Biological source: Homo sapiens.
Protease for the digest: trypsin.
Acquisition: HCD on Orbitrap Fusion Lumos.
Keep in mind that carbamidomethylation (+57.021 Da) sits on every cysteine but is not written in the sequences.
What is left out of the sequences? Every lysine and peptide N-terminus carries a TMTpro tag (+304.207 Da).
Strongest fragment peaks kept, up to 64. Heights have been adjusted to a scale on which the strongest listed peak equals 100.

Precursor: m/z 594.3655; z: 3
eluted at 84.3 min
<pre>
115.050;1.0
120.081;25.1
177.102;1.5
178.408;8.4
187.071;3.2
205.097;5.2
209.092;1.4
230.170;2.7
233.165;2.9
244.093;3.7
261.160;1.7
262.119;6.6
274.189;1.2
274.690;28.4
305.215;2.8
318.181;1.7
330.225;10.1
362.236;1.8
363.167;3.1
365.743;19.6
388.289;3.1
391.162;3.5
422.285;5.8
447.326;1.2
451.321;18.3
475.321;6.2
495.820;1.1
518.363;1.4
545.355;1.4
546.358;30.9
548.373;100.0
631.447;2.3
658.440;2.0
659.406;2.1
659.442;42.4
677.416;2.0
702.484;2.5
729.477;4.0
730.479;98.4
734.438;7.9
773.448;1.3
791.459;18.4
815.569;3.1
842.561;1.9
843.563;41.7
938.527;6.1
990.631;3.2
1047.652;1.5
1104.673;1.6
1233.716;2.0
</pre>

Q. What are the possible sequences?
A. GLALALFGGEPK
Confidence in the match: 99%

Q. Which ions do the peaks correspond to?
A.
451.321 y1
548.373 y2
274.690 y2++
677.416 y3
734.438 y4
791.459 y5
938.527 y6
362.236 b1
475.321 b2
546.358 b3
659.442 b4
730.479 b5
843.563 b6
990.631 b7
1047.652 b8
1104.673 b9
1233.716 b10
659.406 y3-H2O
773.448 y5-H2O
447.326 a2
518.363 a3
631.447 a4
702.484 a5
815.569 a6
115.050 internal GG
177.102 internal FG-CO
187.071 internal GE
205.097 internal FG
233.165 internal LF-CO
244.093 internal GGE
261.160 internal LF
262.119 internal FGG
318.181 internal LFG
391.162 internal FGGE
120.081 imm(F)
305.215 cleaved tag

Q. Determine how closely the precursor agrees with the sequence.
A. Calculated m/z: 594.3654; error: +0.2 ppm.

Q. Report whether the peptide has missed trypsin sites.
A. The peptide contains none.

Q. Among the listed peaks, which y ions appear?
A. y1, y2, y3, y4, y5 and y6.

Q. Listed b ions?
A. b1, b2, b3, b4, b5, b6, b7, b8, b9 and b10.